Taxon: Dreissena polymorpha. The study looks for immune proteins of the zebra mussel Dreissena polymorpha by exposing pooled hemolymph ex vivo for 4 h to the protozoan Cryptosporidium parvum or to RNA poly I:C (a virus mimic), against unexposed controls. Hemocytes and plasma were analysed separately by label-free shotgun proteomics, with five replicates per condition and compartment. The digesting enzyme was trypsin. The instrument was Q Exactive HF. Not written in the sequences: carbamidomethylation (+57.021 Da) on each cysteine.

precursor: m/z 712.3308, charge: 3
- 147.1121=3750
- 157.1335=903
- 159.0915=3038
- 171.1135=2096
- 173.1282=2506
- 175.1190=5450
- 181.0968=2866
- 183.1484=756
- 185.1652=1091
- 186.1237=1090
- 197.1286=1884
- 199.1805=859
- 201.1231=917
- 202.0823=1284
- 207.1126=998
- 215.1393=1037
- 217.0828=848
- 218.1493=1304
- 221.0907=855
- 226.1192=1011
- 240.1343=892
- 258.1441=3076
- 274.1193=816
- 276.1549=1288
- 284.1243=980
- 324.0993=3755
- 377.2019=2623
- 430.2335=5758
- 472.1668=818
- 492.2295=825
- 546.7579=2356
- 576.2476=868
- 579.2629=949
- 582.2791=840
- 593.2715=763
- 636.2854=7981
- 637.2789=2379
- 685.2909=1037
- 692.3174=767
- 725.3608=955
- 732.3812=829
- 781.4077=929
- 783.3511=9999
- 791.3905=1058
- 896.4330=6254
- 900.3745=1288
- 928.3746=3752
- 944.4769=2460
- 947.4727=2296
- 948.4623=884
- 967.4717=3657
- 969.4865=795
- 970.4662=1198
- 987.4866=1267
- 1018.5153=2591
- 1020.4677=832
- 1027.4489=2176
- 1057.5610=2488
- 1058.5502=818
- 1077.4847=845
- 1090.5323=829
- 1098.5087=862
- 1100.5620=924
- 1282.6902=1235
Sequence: KYDWKDSNMALFGSDTEK (near certain, 99%)
Molecular formula: C94H139N23O32S | Cleavages seen: 11 of 17 | Protein match: Actin-modulator (DPMN_004108, A0A9D4RVD9) | Protein's organism: Dreissena polymorpha | Neutral mass: 2133.971 Da
Annotation: 147.1121 = y1, 159.0915 = W immonium, 258.1441 = y2-H2O, 276.1549 = y2, 377.2019 = y3, 492.2295 = y4, 576.2476 = b4-NH3, 579.2629 = y5, 593.2715 = b4, 636.2854 = y6, 783.3511 = y7, 896.4330 = y8, 967.4717 = y9, 1098.5087 = y10